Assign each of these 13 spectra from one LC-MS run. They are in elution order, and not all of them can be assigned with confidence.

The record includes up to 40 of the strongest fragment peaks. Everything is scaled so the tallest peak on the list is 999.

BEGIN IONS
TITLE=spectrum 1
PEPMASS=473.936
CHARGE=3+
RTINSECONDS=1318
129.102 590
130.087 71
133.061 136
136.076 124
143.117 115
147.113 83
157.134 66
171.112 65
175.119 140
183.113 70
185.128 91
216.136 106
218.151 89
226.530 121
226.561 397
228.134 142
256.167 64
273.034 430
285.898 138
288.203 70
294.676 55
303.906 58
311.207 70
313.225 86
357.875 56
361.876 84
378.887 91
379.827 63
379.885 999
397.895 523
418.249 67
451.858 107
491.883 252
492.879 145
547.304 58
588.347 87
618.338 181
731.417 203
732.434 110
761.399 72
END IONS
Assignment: KAIAVYADVRDAK
Estimated probability: 0.90
Close rivals: none
Bonds covered: 4 of 12
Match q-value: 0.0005
Assignments: 129.102 is y1-H2O+, 130.087 is y1-NH3+, 136.076 is immonium Y, 147.113 is y1+, 183.113 is b2-NH3+, 218.151 is y2+, 294.676 is y5++, 313.225 is b3+, 588.347 is y5+

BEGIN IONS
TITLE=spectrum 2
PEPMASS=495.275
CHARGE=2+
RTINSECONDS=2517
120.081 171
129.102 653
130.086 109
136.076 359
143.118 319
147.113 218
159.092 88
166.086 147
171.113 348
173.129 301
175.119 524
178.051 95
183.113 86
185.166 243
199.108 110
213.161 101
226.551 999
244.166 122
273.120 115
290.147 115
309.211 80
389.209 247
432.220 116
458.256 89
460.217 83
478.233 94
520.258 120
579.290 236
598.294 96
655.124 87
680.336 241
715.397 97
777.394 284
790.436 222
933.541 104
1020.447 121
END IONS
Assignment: LVPTFAADR
Estimated probability: 0.99
Close rivals: none
Bonds covered: 6 of 8
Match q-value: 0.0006
Assignments: 120.081 is immonium F, 175.119 is y1+, 185.166 is a2+, 213.161 is b2+, 273.120 is y2-NH3+, 290.147 is y2+, 432.220 is y4+, 579.290 is y5+, 680.336 is y6+, 777.394 is y7+

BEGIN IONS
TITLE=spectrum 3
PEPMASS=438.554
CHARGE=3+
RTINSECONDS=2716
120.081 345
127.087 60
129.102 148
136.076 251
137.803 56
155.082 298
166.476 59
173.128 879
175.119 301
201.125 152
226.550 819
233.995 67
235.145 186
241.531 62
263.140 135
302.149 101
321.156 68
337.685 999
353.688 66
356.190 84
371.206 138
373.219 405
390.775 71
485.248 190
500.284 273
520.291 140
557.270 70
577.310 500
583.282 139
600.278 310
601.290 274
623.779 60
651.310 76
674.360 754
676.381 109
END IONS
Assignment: RVDETLDFYR
Estimated probability: 0.99
Close rivals: none
Bonds covered: 5 of 9
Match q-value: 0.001
Assignments: 120.081 is b2-NH3++, 136.076 is immonium Y, 175.119 is y1+, 321.156 is y2-NH3+, 371.206 is b3+, 485.248 is y3+, 583.282 is b5-H2O+, 600.278 is y4+, 601.290 is b5+

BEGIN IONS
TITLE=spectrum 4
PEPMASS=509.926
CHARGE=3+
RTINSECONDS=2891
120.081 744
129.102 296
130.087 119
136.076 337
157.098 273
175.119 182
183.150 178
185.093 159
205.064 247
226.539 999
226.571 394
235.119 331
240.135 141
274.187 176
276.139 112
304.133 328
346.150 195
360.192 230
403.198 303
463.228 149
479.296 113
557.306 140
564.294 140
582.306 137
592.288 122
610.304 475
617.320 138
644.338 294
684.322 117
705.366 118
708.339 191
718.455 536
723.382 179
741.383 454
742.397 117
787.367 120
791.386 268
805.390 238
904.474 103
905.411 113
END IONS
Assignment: HPEVFIPSGIM(ox)ER
Estimated probability: 0.99
Close rivals: none
Bonds covered: 6 of 12
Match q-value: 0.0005
Assignments: 120.081 is immonium F, 175.119 is y1+, 235.119 is b2+, 346.150 is b3-H2O+, 403.198 is y7++, 463.228 is b4+, 557.306 is y5-CH4SO+, 582.306 is a5+, 592.288 is b5-H2O+, 610.304 is b5+, 644.338 is y6-CH4SO+, 705.366 is b6-H2O+, 708.339 is y6+, 723.382 is b6+, 787.367 is y7-H2O+, 805.390 is y7+

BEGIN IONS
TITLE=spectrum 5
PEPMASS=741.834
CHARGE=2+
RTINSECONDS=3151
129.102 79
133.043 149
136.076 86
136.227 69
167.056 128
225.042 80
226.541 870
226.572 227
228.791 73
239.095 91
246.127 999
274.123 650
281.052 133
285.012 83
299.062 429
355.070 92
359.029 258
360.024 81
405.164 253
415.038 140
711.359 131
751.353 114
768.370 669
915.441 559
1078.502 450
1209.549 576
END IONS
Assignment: C(cam)IMYFGPNNNPR
Estimated probability: 0.90
Close rivals: none
Bonds covered: 5 of 11
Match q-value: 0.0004
Assignments: 133.043 is a1+, 136.076 is immonium Y, 246.127 is a2+, 274.123 is b2+, 405.164 is b3+, 711.359 is y6+, 751.353 is y7-NH3+, 768.370 is y7+, 915.441 is y8+, 1078.502 is y9+, 1209.549 is y10+

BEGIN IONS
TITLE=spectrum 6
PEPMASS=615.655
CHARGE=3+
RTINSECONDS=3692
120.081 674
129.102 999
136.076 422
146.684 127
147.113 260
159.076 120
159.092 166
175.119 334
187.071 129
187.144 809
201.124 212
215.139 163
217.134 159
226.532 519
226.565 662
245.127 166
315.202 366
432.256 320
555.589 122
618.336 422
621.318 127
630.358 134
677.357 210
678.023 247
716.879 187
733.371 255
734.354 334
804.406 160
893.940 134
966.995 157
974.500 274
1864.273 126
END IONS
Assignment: TIEKNGVEGLADWGSIR
Estimated probability: 0.90
Close rivals: none
Bonds covered: 7 of 16
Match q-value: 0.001
Assignments: 159.092 is immonium W, 175.119 is y1+, 187.144 is a2+, 215.139 is b2+, 432.256 is y4+, 618.336 is y5+, 621.318 is y12-H2O++, 733.371 is y6+, 804.406 is y7+, 974.500 is y9+

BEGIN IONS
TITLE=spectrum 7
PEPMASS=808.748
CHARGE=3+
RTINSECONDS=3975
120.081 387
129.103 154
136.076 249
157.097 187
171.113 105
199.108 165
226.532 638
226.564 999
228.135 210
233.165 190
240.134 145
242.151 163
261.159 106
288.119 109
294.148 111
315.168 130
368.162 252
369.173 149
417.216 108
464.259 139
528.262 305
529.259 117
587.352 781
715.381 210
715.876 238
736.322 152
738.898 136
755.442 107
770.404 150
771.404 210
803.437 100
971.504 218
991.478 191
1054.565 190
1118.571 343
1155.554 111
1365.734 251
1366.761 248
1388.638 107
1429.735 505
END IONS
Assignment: VGTEGYFIQPTIFTDVKPHM(ox)K
Estimated probability: 0.90
Close rivals: none
Bonds covered: 6 of 20
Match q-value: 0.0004
Assignments: 120.081 is immonium F, 129.103 is a2+, 136.076 is immonium Y, 157.097 is b2+, 240.134 is b3-H2O+, 288.119 is GTE internal, 294.148 is y2+, 368.162 is GYF internal, 369.173 is b4-H2O+, 528.262 is y4+, 715.381 is y12++, 736.322 is b7-H2O+, 770.404 is y13-H2O++, 971.504 is y8+, 1054.565 is y9-CH4SO+, 1118.571 is y9+, 1429.735 is y12+

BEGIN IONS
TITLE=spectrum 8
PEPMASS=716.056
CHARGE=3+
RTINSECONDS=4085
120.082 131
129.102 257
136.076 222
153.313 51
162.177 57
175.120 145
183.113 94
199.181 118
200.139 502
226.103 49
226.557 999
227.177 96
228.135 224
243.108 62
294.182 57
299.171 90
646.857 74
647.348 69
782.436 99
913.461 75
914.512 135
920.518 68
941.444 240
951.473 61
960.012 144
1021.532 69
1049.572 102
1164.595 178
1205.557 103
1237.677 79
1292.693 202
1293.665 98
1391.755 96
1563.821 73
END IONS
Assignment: NLANGLTAVKDEQEYIVIR
Estimated probability: 0.99
Close rivals: none
Bonds covered: 9 of 18
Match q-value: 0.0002
Assignments: 136.076 is immonium Y, 175.120 is y1+, 200.139 is a2+, 228.135 is b2+, 243.108 is ANG internal, 299.171 is b3+, 646.857 is y10++, 782.436 is y13++, 920.518 is y7+, 960.012 is y17++, 1049.572 is y8+, 1164.595 is y9+, 1292.693 is y10+, 1391.755 is y11+, 1563.821 is y13+

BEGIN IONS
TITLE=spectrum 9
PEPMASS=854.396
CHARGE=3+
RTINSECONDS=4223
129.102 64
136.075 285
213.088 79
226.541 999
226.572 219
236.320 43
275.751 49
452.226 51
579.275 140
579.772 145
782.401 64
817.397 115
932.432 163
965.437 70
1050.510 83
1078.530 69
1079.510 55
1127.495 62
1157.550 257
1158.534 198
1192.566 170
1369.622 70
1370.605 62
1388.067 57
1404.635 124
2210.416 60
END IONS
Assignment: YLNRSDESLNPDPQDFAFGYGR
Estimated probability: 0.90
Close rivals: none
Bonds covered: 7 of 21
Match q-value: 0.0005
Assignments: 136.075 is immonium Y, 213.088 is PD internal, 452.226 is y4+, 579.275 is y10++, 579.772 is y10++ iso1, 817.397 is y7+, 932.432 is y8+, 965.437 is b8+, 1078.530 is b9+, 1157.550 is y10+, 1192.566 is b10+, 1369.622 is y12+, 1404.635 is b12+

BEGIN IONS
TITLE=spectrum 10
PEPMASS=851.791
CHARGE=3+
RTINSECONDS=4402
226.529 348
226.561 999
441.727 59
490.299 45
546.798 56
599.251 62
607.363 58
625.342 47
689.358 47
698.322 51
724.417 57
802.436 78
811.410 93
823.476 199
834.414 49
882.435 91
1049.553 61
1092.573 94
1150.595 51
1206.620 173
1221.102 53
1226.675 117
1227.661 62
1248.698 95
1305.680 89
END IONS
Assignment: GFIIGHVVPEAQVGGPIALVHDGDR
Estimated probability: 0.90
Close rivals: none
Bonds covered: 10 of 24
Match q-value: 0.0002
Assignments: 441.727 is y8++, 546.798 is y10++, 599.251 is y5+, 625.342 is b6+, 698.322 is y6+, 724.417 is b7+, 811.410 is y7+, 823.476 is b8+, 882.435 is y8+, 1092.573 is y10+, 1206.620 is y12+, 1248.698 is b12+, 1305.680 is y13+

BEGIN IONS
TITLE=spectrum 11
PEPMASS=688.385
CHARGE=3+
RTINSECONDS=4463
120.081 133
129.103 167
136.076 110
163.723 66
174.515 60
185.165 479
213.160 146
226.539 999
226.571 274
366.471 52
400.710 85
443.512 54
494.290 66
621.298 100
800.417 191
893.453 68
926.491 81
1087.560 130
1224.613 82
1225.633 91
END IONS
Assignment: VIESLIALHSSIPDELQAK
Estimated probability: 0.60
Close rivals: none
Assignments: 129.103 is y1-H2O+, 185.165 is a2+, 213.160 is b2+, 400.710 is y7++, 800.417 is y7+, 1087.560 is y10+, 1224.613 is y11+

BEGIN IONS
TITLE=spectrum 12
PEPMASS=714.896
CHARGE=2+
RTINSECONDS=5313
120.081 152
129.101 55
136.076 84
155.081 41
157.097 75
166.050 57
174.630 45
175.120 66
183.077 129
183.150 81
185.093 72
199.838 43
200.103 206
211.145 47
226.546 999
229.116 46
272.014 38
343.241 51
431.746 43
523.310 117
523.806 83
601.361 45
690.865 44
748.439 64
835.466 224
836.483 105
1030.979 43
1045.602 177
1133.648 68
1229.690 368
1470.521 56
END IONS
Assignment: AQPSPISFLAEIR
Estimated probability: 0.99
Close rivals: none
Bonds covered: 6 of 12
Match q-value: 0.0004
Assignments: 120.081 is immonium F, 157.097 is PS-CO internal, 175.120 is y1+, 183.077 is b2-NH3+, 183.150 is PI-CO internal, 185.093 is PS internal, 200.103 is b2+, 211.145 is PI internal, 523.310 is y9++, 601.361 is y5+, 748.439 is y6+, 835.466 is y7+, 1045.602 is y9+, 1229.690 is y11+

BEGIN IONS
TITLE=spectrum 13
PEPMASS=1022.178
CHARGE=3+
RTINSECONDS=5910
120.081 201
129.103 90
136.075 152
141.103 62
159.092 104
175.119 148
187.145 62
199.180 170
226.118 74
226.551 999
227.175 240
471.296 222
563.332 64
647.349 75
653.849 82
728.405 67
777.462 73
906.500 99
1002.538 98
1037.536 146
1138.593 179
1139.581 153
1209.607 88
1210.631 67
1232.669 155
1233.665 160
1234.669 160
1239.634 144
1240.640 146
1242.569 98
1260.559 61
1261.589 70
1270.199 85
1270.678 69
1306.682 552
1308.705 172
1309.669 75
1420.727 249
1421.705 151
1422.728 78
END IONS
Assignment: LIVDEATSDDNSVATLNPATMETLQLFR
Estimated probability: 0.90
Close rivals: none
Bonds covered: 10 of 27
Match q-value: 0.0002
Assignments: 120.081 is immonium F, 175.119 is y1+, 199.180 is a2+, 227.175 is b2+, 563.332 is y4+, 653.849 is y11++, 777.462 is y6+, 906.500 is y7+, 1037.536 is y8+, 1138.593 is y9+, 1260.559 is b12+, 1306.682 is y11+, 1420.727 is y12+

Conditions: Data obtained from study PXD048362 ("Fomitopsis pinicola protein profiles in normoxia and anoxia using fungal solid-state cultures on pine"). Biological source: Fomitopsis pinicola. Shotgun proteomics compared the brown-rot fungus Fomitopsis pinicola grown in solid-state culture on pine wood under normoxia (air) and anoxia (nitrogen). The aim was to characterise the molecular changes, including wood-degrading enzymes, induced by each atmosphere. The peptides come from proteins digested with trypsin. The spectra were recorded on Orbitrap Exploris 480.